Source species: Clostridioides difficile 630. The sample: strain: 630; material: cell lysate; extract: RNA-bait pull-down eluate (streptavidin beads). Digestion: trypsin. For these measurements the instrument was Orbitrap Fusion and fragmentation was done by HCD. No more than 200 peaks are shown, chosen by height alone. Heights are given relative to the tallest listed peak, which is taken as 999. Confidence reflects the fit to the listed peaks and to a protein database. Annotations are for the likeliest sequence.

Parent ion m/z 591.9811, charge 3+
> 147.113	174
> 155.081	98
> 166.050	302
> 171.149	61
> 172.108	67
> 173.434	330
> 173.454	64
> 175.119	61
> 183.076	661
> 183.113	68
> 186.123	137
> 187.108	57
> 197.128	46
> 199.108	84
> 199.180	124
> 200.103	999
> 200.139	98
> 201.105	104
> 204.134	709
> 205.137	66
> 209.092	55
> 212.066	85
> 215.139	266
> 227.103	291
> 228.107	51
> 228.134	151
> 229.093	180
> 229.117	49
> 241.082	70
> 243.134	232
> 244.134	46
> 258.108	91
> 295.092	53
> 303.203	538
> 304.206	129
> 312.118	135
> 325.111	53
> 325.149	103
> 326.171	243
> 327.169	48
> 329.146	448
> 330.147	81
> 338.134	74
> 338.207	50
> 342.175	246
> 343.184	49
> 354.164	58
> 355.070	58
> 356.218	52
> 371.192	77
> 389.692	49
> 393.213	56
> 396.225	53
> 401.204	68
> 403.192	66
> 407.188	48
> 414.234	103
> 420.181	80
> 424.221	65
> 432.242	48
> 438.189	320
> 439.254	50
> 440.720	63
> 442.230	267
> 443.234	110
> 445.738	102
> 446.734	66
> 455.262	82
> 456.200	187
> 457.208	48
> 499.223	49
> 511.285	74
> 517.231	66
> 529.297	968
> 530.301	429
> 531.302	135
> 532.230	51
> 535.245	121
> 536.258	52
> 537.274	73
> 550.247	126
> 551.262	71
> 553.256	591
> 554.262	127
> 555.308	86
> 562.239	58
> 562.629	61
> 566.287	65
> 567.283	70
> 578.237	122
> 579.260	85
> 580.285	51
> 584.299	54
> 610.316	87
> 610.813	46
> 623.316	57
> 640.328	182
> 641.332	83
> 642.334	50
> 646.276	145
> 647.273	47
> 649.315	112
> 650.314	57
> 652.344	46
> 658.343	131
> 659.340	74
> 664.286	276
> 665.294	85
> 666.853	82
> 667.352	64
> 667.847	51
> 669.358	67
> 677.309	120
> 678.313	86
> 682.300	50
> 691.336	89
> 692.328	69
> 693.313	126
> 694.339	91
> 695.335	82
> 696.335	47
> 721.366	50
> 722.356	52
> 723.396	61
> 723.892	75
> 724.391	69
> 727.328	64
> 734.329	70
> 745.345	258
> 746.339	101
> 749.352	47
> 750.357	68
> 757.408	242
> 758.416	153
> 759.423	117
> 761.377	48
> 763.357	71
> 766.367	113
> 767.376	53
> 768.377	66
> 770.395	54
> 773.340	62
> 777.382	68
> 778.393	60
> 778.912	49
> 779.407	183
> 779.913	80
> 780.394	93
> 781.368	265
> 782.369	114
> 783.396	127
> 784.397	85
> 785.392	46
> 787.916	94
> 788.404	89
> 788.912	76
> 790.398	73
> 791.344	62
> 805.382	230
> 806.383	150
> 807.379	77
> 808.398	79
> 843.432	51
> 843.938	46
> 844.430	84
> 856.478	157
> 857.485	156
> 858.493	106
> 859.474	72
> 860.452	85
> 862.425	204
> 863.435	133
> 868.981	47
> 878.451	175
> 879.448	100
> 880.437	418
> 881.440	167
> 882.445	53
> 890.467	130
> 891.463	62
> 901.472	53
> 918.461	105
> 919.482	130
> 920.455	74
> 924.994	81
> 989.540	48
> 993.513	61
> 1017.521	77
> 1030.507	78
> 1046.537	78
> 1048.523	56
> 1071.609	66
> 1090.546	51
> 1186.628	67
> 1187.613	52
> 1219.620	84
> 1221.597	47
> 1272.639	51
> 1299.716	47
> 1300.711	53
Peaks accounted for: no assignments
Candidate sequences: not identified